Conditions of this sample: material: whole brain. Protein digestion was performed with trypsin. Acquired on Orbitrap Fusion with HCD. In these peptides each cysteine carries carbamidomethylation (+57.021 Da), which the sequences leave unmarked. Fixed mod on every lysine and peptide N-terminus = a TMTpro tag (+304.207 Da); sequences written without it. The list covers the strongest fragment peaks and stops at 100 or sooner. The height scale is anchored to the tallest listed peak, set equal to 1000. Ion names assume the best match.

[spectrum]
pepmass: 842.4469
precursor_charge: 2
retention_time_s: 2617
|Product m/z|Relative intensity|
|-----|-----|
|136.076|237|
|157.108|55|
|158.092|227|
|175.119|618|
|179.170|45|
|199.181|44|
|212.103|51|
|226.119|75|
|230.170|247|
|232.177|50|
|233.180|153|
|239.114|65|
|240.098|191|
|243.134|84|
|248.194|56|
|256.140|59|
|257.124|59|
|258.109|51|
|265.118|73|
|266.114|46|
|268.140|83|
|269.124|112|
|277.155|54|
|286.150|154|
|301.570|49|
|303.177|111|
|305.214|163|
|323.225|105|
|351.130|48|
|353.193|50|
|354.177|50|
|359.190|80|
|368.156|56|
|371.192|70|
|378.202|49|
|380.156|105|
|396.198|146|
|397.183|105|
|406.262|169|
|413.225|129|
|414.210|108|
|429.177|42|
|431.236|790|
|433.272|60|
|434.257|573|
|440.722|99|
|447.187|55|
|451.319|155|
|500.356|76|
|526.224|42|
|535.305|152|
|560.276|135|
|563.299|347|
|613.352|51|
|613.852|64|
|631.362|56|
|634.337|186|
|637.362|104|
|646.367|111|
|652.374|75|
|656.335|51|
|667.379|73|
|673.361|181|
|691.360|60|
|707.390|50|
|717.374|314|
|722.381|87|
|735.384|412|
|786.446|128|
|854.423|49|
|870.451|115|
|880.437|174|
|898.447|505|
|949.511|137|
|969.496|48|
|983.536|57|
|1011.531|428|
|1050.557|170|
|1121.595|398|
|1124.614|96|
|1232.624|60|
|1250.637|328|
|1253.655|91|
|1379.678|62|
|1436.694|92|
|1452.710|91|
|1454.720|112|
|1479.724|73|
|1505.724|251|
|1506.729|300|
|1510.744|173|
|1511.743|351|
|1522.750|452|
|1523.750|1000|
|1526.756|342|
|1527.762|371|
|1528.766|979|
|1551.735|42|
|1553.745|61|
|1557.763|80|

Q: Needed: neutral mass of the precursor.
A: Subtract 1.00728 from the m/z and multiply the result by 2: 1682.879 Da.

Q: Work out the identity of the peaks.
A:
175.119: y1 +R
303.177: y2 +Q
431.236: y3 +Q
560.276: y4 +E
673.361: y5 +L
786.446: y6 +L
949.511: y7 +Y
1050.557: y8 +T
1121.595: y9 +A
1250.637: y10 +E
434.257: b1 +E
563.299: b2 +E
634.337: b3 +A
735.384: b4 +T
898.447: b5 +Y
1011.531: b6 +L
1124.614: b7 +L
1253.655: b8 +E
157.108: y1-18
158.092: y1-17
286.150: y2-17
413.225: y3-18
414.210: y3-17
656.335: y5-17
1232.624: y10-18
717.374: b4-18
880.437: b5-18
406.262: a1
535.305: a2
707.390: a4
870.451: a5
983.536: a6
240.098: internal EQ-18
243.134: internal LE
257.124: internal QQ
258.109: internal EQ
265.118: internal TY
277.155: internal YL
371.192: internal LEQ
378.202: internal TYL
136.076: immonium Y
305.214: cleaved tag

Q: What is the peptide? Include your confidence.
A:
1. EEATYLLEQQR (confidence 0.99)

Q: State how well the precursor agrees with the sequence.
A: We calculate m/z 842.4473, so the error is -0.4 ppm.